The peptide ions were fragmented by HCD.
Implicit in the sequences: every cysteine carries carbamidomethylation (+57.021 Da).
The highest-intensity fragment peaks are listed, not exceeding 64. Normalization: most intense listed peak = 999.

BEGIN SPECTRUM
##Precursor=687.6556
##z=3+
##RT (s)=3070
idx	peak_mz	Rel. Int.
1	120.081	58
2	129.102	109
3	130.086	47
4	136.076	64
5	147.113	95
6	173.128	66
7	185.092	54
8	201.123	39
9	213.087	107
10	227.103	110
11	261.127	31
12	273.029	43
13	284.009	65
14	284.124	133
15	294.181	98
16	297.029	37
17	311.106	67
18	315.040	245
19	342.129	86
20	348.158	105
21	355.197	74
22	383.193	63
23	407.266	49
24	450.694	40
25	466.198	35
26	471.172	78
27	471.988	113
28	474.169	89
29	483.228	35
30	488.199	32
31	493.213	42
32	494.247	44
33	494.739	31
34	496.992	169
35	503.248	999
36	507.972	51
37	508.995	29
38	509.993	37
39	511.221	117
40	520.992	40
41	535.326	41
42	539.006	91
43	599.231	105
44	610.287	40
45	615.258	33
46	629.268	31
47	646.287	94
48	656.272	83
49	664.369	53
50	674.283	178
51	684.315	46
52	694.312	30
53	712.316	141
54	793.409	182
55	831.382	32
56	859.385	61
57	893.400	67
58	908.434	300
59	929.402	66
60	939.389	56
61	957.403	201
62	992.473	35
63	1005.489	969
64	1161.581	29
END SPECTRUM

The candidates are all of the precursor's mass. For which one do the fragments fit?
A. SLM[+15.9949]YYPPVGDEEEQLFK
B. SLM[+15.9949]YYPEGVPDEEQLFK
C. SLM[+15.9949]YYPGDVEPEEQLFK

(B)
Tally of matched b and y ions: 10 for A, 15 for B and 10 for C.

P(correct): 99%
Peak identities: 120.081 [imm F], 129.102 [y1-H2O], 130.086 [y1-NH3], 136.076 [imm Y], 147.113 [y1], 173.128 [a2], 185.092 [internal PD-CO], 201.123 [b2], 213.087 [internal PD], 227.103 [internal PE], 261.127 [internal LM[+15.9949]], 284.124 [internal PEG], 294.181 [y2], 311.106 [internal M[+15.9949]Y], 342.129 [internal PDE], 348.158 [b3], 383.193 [internal PEGV], 407.266 [y3], 471.172 [internal PDEE], 474.169 [internal M[+15.9949]YY], 483.228 [a4], 493.213 [b4-H2O], 494.247 [y8-H2O++], 494.739 [y8-NH3++], 503.248 [y8++], 511.221 [b4], 535.326 [y4], 599.231 [internal PDEEQ], 610.287 [b5-CH4SO], 646.287 [a5], 656.272 [b5-H2O], 664.369 [y5], 674.283 [b5], 712.316 [internal PDEEQL], 793.409 [y6], 893.400 [b8-CH4SO], 908.434 [y7], 929.402 [a8], 939.389 [b8-H2O], 957.403 [b8], 992.473 [b9-CH4SO], 1005.489 [y8], 1161.581 [y10]